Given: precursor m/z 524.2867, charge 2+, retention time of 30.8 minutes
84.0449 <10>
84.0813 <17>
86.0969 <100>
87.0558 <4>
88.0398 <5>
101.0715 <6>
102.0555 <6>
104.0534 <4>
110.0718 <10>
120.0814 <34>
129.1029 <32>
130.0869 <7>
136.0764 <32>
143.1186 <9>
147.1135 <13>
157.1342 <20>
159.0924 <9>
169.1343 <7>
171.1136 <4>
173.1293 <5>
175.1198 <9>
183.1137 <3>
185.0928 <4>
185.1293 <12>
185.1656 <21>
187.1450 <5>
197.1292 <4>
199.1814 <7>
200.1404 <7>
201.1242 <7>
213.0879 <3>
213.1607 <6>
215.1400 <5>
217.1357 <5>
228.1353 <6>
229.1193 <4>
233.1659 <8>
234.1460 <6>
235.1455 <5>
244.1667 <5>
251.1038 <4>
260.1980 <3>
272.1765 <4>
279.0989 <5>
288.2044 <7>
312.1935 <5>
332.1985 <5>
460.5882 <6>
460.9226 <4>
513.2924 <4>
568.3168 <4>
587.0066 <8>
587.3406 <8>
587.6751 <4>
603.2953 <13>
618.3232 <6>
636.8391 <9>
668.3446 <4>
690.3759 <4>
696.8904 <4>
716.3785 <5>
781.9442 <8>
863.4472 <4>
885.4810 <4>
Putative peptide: IAFIGPC(cam)AAK - 90%
Elemental formula: C48H78N12O12S
Error: +0.5 ppm
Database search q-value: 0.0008
Ion assignments:
| m/z | ion |
|---|---|
| 147.1135 | y1 |
| 603.2953 | y6 |
| 716.3785 | y7 |
| 863.4472 | y8 |
| 185.1293 | b2 |
| 332.1985 | b3 |
| 129.1029 | y1-H2O |
| 130.0869 | y1-NH3 |
| 200.1404 | y2-H2O |
| 201.1242 | y2-NH3 |
| 157.1342 | a2 |
| 84.0813 | immonium K-NH3 |
| 86.0969 | immonium L/I |
| 120.0814 | immonium F |

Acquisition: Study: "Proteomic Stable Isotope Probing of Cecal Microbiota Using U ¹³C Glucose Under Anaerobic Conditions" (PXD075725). Sample details: organism: mouse cecal microbiota; treatment: 100% U-13C glucose labelling; medium: deoxygenated M9 medium with 0.3 g/L sodium thioglycolate; setting: anaerobic incubation. The protease here was trypsin. Instrument: Orbitrap Fusion Lumos (fragmentation by HCD).